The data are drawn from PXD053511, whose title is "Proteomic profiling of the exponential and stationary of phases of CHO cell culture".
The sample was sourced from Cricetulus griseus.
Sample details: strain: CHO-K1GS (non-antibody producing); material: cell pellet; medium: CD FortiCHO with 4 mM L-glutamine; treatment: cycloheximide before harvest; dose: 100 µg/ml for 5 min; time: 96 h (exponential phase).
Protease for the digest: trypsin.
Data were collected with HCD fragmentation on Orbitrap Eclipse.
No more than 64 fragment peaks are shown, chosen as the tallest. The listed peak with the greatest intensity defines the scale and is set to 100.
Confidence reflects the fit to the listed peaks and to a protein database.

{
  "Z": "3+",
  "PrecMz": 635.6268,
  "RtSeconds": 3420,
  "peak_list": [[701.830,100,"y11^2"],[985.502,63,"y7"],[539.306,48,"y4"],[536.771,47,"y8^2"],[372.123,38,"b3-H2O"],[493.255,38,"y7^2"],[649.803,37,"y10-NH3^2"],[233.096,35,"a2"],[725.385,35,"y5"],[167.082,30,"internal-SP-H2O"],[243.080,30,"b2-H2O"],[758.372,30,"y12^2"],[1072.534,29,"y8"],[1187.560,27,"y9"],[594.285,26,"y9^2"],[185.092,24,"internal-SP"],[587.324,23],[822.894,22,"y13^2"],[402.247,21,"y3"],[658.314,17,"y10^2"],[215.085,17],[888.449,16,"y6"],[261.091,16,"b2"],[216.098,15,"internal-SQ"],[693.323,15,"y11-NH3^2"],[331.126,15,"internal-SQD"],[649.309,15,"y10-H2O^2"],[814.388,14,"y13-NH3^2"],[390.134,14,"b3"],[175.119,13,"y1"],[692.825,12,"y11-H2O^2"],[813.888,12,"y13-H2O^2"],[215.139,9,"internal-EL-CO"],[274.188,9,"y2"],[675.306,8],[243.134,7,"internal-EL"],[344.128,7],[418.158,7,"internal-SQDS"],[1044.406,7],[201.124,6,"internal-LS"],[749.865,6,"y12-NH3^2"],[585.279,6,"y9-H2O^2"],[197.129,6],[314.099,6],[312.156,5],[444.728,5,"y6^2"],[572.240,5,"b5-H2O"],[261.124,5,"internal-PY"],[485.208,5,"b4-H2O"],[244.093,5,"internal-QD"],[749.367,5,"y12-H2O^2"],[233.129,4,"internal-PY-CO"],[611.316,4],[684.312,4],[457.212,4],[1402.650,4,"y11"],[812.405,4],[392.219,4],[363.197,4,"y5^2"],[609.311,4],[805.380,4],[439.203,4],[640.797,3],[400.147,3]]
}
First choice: EMELSQDSPYWHQVR (almost certain)
Mods: none
Elemental formula: C83H121N23O27S
Theoretical neutral mass: 1903.8523 Da
Precursor error: +3.3 ppm
Bonds covered: 13 of 14
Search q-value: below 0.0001
Observed mass: 1903.859 Da